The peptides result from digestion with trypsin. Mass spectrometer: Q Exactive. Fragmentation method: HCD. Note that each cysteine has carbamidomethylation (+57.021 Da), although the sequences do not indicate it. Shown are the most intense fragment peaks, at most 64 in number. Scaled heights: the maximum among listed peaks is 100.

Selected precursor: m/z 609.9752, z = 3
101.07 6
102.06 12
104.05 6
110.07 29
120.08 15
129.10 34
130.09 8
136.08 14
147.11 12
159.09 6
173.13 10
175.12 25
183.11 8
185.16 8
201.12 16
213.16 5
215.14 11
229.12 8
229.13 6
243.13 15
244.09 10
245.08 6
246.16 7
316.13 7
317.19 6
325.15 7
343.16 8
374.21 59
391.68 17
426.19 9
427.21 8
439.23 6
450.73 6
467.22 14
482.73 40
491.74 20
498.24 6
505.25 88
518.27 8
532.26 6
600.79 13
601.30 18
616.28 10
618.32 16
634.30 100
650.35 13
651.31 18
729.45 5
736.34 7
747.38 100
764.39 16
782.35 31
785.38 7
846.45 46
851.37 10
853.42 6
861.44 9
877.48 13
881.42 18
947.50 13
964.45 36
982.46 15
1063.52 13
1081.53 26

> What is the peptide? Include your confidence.
- LDTHPAM[+15.9949]VTVLEMGAAR (near certain, 98%)

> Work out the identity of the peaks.
102.06 is E immonium | 104.05 is M immonium | 110.07 is H immonium | 175.12 is y1 | 185.16 is int(VL-28) | 201.12 is a2 | 213.16 is int(VL) | 215.14 is int(LE-28) | 229.12 is b2 | 229.13 is y2-17 | 243.13 is int(LE) | 246.16 is y2 | 316.13 is int(PAM[+15.9949]) | 317.19 is y3 | 374.21 is y4 | 391.68 is b7(2+) | 439.23 is a4 | 467.22 is b4 | 482.73 is b9-18(2+) | 491.74 is b9(2+) | 505.25 is y5 | 532.26 is b10-18(2+) | 616.28 is y6-18 | 634.30 is y6 | 747.38 is y7 | 782.35 is b7 | 846.45 is y8 | 853.42 is a8 | 881.42 is b8 | 947.50 is y9 | 964.45 is b9-18 | 982.46 is b9 | 1063.52 is b10-18 | 1081.53 is b10

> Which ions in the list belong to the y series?
y1, y2, y3, y4, y5, y6, y7, y8 and y9.

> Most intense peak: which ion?
Peak at m/z 747.38, assigned y7: the last 7 residues (LEMGAAR), charge 1+.